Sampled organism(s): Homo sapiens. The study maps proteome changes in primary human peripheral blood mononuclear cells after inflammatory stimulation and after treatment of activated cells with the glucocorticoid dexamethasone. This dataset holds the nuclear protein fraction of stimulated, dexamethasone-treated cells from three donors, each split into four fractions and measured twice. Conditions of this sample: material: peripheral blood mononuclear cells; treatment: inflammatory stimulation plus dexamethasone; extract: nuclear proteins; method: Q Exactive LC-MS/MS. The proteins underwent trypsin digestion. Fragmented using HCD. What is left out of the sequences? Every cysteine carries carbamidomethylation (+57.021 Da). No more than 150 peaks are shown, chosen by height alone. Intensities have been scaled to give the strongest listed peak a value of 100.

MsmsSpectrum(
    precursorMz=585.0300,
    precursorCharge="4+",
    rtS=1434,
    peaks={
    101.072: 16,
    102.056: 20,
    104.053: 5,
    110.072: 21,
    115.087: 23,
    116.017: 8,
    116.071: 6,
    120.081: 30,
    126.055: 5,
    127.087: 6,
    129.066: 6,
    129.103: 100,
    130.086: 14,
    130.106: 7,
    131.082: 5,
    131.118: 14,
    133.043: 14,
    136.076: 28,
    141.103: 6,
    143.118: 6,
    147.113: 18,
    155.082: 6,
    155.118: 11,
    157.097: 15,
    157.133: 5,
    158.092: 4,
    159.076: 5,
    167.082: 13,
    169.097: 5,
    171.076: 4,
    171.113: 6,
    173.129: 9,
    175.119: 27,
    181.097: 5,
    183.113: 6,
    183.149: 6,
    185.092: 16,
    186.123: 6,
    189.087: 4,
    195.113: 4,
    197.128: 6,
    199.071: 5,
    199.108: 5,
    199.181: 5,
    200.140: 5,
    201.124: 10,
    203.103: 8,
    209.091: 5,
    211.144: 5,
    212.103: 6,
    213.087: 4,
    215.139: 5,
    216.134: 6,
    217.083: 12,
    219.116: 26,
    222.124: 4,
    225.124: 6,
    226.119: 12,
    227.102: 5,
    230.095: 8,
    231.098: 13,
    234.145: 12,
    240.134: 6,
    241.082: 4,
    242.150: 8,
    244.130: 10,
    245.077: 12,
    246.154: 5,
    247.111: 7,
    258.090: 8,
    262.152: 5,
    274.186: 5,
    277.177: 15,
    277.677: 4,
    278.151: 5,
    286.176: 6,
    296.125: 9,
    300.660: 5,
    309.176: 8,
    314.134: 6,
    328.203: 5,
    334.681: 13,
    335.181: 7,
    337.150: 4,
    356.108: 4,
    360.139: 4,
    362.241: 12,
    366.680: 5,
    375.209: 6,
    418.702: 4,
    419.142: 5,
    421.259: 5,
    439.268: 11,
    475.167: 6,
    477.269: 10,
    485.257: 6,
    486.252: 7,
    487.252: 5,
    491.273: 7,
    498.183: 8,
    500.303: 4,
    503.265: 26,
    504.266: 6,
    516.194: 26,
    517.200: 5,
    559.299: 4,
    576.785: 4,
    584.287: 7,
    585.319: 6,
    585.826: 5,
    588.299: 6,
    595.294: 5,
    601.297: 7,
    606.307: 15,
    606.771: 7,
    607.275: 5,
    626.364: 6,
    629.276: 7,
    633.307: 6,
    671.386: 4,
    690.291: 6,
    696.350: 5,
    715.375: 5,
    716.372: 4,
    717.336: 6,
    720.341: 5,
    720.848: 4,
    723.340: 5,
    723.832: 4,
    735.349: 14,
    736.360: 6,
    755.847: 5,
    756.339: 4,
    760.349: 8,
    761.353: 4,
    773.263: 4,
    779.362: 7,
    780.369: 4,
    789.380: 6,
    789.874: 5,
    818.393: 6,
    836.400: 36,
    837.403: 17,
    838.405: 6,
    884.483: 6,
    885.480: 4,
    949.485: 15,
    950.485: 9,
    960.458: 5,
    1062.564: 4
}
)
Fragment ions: 147.113 [y1], 234.145 [y2], 362.241 [y3], 477.269 [y4], 606.307 [y5], 735.349 [y6], 836.400 [y7], 418.702 [y7²⁺], 949.485 [y8], 1062.564 [y9], 789.380 [y14²⁺], 247.111 [b2], 375.209 [b3], 503.265 [b4], 300.660 [b5²⁺], 760.349 [b6], 129.103 [y1-H2O], 130.086 [y1-NH3], 216.134 [y2-H2O], 588.299 [y5-H2O], 717.336 [y6-H2O], 818.393 [y7-H2O], 183.113 [b2-CH4SO], 439.268 [b4-CH4SO], 485.257 [b4-H2O], 696.350 [b6-CH4SO], 219.116 [a2], 296.125 [internal-PSE-H2O], 314.134 [internal-PSE], 360.139 [internal-TEE], 419.142 [internal-SESD], 475.167 [internal-TEED], 516.194 [internal-PSESD], 629.276 [internal-PSESDI], 101.072 [Q immonium], 102.056 [E immonium], 104.053 [M immonium], 133.043 [C(cam) immonium], 130.106 [y1-H2O isotope], 504.266 [b4 isotope], 517.200 [internal-PSESD isotope], 761.353 [b6 isotope], 837.403 [y7 isotope], 838.405 [y7 2nd isotope], 950.485 [y8 isotope]
Rank 1: M[+15.9949]VKQPCPSESDIITEEDKSK 0.99
Mods: oxidation on M1
Calculated mass: 2336.0876 Da
Precursor error: +1.4 ppm
Share of listed intensity explained: 42%
Backbone bonds with an ion: 14 of 19
Observed mass: 2336.091 Da